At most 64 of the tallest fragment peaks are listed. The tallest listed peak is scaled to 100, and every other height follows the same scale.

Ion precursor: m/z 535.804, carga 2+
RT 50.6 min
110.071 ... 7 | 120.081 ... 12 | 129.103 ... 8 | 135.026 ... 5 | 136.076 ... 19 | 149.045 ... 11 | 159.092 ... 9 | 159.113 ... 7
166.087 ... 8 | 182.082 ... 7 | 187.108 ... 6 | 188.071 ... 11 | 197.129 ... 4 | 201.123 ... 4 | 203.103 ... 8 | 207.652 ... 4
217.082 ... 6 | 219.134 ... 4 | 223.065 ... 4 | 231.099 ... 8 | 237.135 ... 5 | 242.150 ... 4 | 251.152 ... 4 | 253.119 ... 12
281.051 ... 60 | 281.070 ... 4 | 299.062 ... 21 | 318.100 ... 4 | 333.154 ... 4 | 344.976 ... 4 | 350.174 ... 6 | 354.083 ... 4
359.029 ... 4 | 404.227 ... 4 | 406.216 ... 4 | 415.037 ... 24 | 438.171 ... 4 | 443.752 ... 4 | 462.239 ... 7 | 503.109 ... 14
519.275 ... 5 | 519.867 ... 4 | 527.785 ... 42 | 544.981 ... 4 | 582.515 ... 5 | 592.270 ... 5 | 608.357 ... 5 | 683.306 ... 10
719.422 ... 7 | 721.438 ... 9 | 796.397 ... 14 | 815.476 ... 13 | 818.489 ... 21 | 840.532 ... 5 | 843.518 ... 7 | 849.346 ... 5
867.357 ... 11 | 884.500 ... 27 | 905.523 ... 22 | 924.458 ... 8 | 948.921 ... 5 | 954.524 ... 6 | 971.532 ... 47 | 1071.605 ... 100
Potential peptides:
* VSYLRAKSF, probability 99%
PTMs: none; Formula: C50H79N13O13; Monoisotopic mass: 1069.5920 Da; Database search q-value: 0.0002; Residues the ladder does not order: R5-K7
Fragment matches:
110.071 ... 7 [?] | 120.081 ... 12 [immonium F] | 129.103 ... 8 [?] | 135.026 ... 5 [?] | 136.076 ... 19 [immonium Y] | 149.045 ... 11 [?] | 159.092 ... 9 [?] | 159.113 ... 7 [a2]
166.087 ... 8 [y1] | 182.082 ... 7 [?] | 187.108 ... 6 [b2] | 188.071 ... 11 [?] | 197.129 ... 4 [?] | 201.123 ... 4 [?] | 203.103 ... 8 [?] | 207.652 ... 4 [?]
217.082 ... 6 [?] | 219.134 ... 4 [?] | 223.065 ... 4 [?] | 231.099 ... 8 [?] | 237.135 ... 5 [?] | 242.150 ... 4 [?] | 251.152 ... 4 [?] | 253.119 ... 12 [y2]
281.051 ... 60 [?] | 281.070 ... 4 [?] | 299.062 ... 21 [?] | 318.100 ... 4 [?] | 333.154 ... 4 [?] | 344.976 ... 4 [?] | 350.174 ... 6 [b3] | 354.083 ... 4 [?]
359.029 ... 4 [?] | 404.227 ... 4 [?] | 406.216 ... 4 [?] | 415.037 ... 24 [?] | 438.171 ... 4 [?] | 443.752 ... 4 [?] | 462.239 ... 7 [?] | 503.109 ... 14 [?]
519.275 ... 5 [?] | 519.867 ... 4 [?] | 527.785 ... 42 [?] | 544.981 ... 4 [?] | 582.515 ... 5 [?] | 592.270 ... 5 [?] | 608.357 ... 5 [y5] | 683.306 ... 10 [?]
719.422 ... 7 [?] | 721.438 ... 9 [y6] | 796.397 ... 14 [?] | 815.476 ... 13 [?] | 818.489 ... 21 [b7] | 840.532 ... 5 [?] | 843.518 ... 7 [?] | 849.346 ... 5 [?]
867.357 ... 11 [?] | 884.500 ... 27 [y7] | 905.523 ... 22 [b8] | 924.458 ... 8 [?] | 948.921 ... 5 [?] | 954.524 ... 6 [?] | 971.532 ... 47 [y8] | 1071.605 ... 100 [?]

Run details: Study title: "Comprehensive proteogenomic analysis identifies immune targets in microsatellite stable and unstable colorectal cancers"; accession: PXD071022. Sample: Homo sapiens. Recorded for this sample: material: primary tumor tissue (colon); clinical group: colorectal signet ring cell carcinoma; extract: HLA class I peptides (W6/32 immunoprecipitation). The peptides were measured without protease digestion. The spectra were recorded on Orbitrap Ascend.